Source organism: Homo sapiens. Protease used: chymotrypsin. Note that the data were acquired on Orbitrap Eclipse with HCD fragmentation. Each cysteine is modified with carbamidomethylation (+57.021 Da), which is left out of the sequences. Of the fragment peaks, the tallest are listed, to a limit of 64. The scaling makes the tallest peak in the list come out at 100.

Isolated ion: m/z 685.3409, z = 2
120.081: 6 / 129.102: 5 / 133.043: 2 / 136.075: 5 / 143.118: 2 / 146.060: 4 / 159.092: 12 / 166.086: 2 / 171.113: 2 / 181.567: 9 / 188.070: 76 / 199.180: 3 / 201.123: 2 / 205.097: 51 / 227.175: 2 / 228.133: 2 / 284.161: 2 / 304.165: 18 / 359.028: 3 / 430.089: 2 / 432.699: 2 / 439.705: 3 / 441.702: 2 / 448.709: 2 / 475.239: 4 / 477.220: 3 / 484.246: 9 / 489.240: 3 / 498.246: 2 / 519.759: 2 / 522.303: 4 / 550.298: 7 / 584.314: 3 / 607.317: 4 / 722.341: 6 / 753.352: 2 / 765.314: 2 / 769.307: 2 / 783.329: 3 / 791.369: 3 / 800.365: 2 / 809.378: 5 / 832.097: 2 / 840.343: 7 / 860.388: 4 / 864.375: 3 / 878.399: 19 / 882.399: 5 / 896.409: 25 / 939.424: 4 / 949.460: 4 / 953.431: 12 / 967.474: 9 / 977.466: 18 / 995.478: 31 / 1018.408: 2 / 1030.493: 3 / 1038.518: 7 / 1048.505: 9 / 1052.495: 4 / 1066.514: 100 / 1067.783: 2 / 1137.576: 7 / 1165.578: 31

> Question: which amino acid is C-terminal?
W = tryptophan.

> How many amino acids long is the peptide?
It contains 13 residues.

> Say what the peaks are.
205.097  y1
304.165  y2
227.175  b2
550.298  b5
607.317  b6
722.341  b7
809.378  b8
896.409  b9
448.709  b9^2
995.478  b10
498.246  b10^2
1066.514  b11
1165.578  b12
939.424  y9-18
791.369  b8-18
878.399  b9-18
439.705  b9-18^2
977.466  b10-18
489.240  b10-18^2
1048.505  b11-18
199.180  a2
522.303  a5
1038.518  a11
143.118  LG-28 internal
171.113  LG internal
159.092  Imm-W

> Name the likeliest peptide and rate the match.
* ILGEHGDSSVAVW - firm

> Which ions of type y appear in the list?
y1 and y2.

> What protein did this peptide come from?
L-lactate dehydrogenase B chain (LDHB, P07195), residues 190 to 202.

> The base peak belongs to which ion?
Peak at m/z 1066.514, assigned b11: the first 11 residues (ILGEHGDSSVA), charge 1+.